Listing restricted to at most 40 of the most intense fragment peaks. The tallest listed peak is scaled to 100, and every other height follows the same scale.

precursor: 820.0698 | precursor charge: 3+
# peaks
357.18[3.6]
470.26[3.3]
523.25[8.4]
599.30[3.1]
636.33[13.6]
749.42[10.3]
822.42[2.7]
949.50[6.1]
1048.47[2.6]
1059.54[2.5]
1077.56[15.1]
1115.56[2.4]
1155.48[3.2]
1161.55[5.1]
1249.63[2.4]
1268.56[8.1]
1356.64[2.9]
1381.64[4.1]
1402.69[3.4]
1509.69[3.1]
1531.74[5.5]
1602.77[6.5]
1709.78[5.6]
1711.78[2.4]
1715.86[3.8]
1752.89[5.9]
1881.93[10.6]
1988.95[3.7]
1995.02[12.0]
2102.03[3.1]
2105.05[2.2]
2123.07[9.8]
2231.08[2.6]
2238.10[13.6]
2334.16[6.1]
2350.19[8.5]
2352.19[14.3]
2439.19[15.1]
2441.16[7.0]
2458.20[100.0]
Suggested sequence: IDQLEC(cam)DH(ox)QLIQEALIFDNK
Confidence: 0.70
Lower-ranked matches: none
Measured neutral mass: 2457.188 Da
Peak identities:
  523.25 y4
  636.33 y5
  749.42 y6
  949.50 y8
  1077.56 y9
  1988.95 y16
  2102.03 y17
  357.18 b3
  470.26 b4
  599.30 b5
  1155.48 b9
  1268.56 b10
  1381.64 b11
  1509.69 b12
  1709.78 b14
  1059.54 y9-H2O
  2458.20 parent

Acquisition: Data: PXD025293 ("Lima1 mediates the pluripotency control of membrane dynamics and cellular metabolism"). The specimen is from Mus musculus. The sample: treatment: proximity-dependent biotinylation of Lima1 interactors; extract: anti-biotin antibody enrichment of biotinylated peptides. Peptides were produced with trypsin as the protease. MS/MS acquired on timsTOF Pro. Charge deconvolution was applied to those fragments whose charge was readable.